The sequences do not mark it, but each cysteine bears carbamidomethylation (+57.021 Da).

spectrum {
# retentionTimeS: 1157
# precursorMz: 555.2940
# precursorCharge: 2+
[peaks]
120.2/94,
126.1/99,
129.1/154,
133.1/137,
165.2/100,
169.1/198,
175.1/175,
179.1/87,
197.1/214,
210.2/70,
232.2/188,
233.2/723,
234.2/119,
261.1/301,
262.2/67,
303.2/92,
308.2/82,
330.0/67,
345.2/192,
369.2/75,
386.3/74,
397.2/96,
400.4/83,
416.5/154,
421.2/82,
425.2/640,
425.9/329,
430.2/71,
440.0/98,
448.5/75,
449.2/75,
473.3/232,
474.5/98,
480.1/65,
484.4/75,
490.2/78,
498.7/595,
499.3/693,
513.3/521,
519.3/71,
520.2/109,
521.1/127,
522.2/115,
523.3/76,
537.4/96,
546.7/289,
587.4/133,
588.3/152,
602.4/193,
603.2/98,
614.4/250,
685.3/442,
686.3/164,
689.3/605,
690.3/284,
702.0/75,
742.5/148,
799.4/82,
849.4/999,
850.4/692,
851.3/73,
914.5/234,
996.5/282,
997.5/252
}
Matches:
* IFCSEKLGR (99%)
Modified residues: only the fixed ones; Monoisotopic mass: 1108.5699 Da; Precursor mass error: +3.2 ppm; Matched intensity: 49%; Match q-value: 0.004; Peptide ends: one end was not made by the enzyme; Order not shown by the fragments: none
Peaks accounted for: 120.2 Imm-F, 175.1 y1, 232.2 y2, 233.2 a2, 261.1 b2, 345.2 y3, 421.2 b3, 425.2 y7++, 473.3 y4, 474.5 y4 iso1, 490.2 b4-H2O, 498.7 y8++, 602.4 y5, 603.2 y5 iso1, 689.3 y6, 690.3 y6 iso1, 849.4 y7, 850.4 y7 iso1, 996.5 y8

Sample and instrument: The sample derives from Sus scrofa domesticus. Experimental condition: strain: Duroc; material: seminal plasma extracellular vesicles; method: nano-LC C18, Orbitrap Fusion Lumos, positive mode, data-dependent acquisition. The proteins were cleaved with trypsin. The peptide ions were fragmented by HCD. Fragment m/z values are accurate only to about 0.5.